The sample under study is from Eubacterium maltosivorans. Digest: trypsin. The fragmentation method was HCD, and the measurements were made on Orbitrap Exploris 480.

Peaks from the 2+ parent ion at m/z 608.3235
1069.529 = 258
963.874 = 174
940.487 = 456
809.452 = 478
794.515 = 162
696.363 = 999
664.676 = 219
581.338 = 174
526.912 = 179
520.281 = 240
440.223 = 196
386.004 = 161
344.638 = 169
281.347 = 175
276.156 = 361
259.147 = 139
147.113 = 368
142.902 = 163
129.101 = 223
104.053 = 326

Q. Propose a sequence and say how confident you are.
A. RLPVDDIMEK, probability 99%

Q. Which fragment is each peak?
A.
y1	147.113
y2	276.156
y4	520.281
b5	581.338
b6	696.363
b7	809.452
b8	940.487
b9	1069.529
y1-H2O	129.101
imm(M)	104.053